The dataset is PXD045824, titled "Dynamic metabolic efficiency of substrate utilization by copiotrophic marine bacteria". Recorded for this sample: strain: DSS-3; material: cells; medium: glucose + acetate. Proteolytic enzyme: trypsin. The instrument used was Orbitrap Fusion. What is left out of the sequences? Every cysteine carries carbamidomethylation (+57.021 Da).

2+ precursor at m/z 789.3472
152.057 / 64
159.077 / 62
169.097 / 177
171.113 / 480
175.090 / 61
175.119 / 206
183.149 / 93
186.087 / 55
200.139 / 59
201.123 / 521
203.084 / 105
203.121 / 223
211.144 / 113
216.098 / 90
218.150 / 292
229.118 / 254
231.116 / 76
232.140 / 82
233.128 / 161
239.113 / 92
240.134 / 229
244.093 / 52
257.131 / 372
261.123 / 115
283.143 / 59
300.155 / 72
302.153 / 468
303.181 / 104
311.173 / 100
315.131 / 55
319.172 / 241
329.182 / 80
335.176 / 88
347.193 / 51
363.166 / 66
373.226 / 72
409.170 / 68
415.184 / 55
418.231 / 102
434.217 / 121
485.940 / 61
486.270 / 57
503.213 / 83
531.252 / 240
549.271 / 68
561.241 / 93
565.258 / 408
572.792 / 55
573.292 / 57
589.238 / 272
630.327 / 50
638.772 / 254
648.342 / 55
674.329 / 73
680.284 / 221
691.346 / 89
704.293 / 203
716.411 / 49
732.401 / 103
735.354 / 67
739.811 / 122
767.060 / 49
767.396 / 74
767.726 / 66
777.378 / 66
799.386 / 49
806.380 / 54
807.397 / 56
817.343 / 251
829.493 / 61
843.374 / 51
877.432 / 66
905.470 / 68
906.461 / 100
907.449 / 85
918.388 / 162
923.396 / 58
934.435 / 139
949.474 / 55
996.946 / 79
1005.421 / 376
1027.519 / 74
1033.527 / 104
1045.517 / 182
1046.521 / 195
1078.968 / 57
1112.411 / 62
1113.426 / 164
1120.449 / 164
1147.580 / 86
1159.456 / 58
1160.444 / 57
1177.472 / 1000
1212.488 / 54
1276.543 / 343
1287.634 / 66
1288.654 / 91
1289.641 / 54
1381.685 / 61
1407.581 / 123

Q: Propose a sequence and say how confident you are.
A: VAMVGDSTHDMMAGR
Chance of being right: 99%

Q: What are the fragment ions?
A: 171.113 is b2 | 175.090 is int. AM-CO | 175.119 is y1 | 203.084 is int. AM | 203.121 is int. MV-CO | 231.116 is int. MV | 232.140 is y2 | 239.113 is int. TH | 302.153 is b3 | 434.217 is y4 | 503.213 is y9 2+ | 565.258 is y5 | 589.238 is y11 2+ | 638.772 is y12 2+ | 680.284 is y6 | 704.293 is y13 2+ | 739.811 is y14 2+ | 817.343 is y7 | 918.388 is y8 | 1005.421 is y9 | 1120.449 is y10 | 1159.456 is y11-H2O | 1160.444 is y11-NH3 | 1177.472 is y11 | 1276.543 is y12 | 1407.581 is y13
Apparently also in the isolation window: DIADQQKEVMAEAK (2+, m/z 788.39): 218.150 is y2 | 229.118 is b2 | 300.155 is b3 | 347.193 is y3 | 415.184 is b4 | 418.231 is y4 | 549.271 is y5 | 648.342 is y6 | 777.378 is y7 | 905.470 is y8 | 1033.527 is y9